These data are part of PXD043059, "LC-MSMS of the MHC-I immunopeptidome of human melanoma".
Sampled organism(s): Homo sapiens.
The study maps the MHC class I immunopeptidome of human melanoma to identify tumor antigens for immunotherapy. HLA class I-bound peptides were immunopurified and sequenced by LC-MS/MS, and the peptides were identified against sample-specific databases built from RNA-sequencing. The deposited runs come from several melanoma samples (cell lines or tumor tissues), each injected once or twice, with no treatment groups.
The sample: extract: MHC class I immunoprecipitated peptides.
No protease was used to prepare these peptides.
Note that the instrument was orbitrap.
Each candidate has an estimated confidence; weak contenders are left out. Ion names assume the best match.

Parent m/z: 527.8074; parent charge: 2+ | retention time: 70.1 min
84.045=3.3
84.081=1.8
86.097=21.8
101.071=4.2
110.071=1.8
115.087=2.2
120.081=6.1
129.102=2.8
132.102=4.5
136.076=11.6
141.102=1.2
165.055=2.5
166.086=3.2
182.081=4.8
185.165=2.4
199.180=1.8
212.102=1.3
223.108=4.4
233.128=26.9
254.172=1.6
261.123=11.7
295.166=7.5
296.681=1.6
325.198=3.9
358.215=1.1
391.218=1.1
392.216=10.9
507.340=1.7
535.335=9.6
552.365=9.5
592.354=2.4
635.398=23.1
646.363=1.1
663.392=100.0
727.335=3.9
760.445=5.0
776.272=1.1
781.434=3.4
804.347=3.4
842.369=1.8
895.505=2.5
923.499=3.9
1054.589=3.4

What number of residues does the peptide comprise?
Residue count: 9.

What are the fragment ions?
imm. Q-17 = 84.045, imm. L/I = 86.097, imm. Q = 101.071, y1 = 132.102, imm. Y = 136.076, a2 = 141.102, PY-28 internal = 233.128, PY internal = 261.123, y2 = 295.166, b3 = 325.198, y3 = 392.216, a5 = 507.340, b5 = 535.335, PRPLQ internal = 592.354, a6 = 635.398, b6-17 = 646.363, b6 = 663.392, b7 = 760.445, b8 = 923.499

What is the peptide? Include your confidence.
APRPLQPYL
ID confidence: confident, 99%

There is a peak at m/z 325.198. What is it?
Peak at m/z 325.198, assigned b3: the first 3 residues (APR), charge 1+.

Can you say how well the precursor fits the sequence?
The calculated m/z is 527.8058, so the error is +3.0 ppm.

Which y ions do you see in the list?
y1, y2 and y3.